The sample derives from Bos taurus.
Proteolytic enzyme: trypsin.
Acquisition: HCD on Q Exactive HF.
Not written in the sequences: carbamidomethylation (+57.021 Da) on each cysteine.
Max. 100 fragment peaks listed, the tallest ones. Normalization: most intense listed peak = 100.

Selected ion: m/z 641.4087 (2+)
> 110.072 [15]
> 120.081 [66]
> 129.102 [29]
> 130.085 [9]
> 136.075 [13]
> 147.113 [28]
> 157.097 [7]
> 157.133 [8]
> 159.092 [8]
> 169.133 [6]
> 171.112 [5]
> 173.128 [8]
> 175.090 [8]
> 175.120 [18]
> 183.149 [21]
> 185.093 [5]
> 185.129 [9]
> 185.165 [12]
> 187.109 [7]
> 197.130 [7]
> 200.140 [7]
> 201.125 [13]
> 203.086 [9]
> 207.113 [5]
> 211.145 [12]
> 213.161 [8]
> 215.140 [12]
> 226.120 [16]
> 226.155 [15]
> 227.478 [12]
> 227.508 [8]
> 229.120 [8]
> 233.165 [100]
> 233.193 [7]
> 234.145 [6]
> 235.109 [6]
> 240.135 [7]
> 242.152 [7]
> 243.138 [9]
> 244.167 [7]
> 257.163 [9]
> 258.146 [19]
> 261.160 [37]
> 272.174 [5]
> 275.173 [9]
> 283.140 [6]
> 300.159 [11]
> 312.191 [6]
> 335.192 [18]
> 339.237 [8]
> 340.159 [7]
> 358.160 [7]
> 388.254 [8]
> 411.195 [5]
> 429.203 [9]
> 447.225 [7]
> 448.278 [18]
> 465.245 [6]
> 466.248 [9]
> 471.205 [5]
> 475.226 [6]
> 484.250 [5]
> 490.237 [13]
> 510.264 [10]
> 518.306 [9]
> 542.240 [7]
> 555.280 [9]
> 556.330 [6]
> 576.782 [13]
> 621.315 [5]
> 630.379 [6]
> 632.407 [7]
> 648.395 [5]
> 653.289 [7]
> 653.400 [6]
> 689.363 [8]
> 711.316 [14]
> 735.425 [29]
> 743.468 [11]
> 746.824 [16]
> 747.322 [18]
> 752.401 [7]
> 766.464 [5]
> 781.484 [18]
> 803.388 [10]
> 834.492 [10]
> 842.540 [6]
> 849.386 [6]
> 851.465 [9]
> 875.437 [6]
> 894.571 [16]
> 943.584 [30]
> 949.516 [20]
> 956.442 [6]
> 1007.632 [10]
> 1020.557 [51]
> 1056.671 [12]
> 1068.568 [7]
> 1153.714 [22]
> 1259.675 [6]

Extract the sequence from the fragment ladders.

The precursor sits at m/z 641.4087 with charge 2+, so the neutral mass is 1280.803 Da.

The y-ion series, read from the C-terminus, with a start of 19.018 (water plus a proton):
y1 147.113: +128.095 = K
y2 275.173: +128.060 = Q
y3 388.254: +113.081 = L/I
y5 630.379: +242.125 = a mass that would fit E + L/I, or K + N
y6 743.468: +113.089 = L/I
y7 842.540: +99.072 = V
y8 943.584: +101.044 = T
y9 1056.671: +113.087 = L/I
y10 1153.714: +97.043 = P
Taking the last y ion from MH+ leaves 128.10 = K

b-ion series, N-terminus onward, starting at 1.007 (a proton):
b2 226.155: +225.148 = a mass that would fit K + P
b3 339.237: +113.082 = L/I
b? 781.484: +442.247 = a gap (residues unknown)
b? 894.571: +113.087 = L/I
Beyond the last b ion, up to the whole peptide (MH+, less water): 369.23 = a gap (residues unknown)

Between the cleavages of b 781.484 and y 630.379, by the precursor mass: 129.05 = E

Matched peptide: KPITVLEILQK. Calculated mass: 1280.807 Da. The ladders do not distinguish L from I.

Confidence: very high, 99%
Ion assignments: y1 +K (147.113) | y2 +Q (275.173) | y3 +L (388.254) | y5 +EI (630.379) | y6 +L (743.468) | y7 +V (842.540) | y8 +T (943.584) | y9 +I (1056.671) | y10 +P (1153.714) | b2 +KP (226.155) | b3 +I (339.237) | b7 (781.484) | b8 +I (894.571) | b9 +L (1007.632) | y1-H2O (129.102) | y1-NH3 (130.085) | y2-H2O (257.163) | y2-NH3 (258.146) | parent-H2O++ (632.407)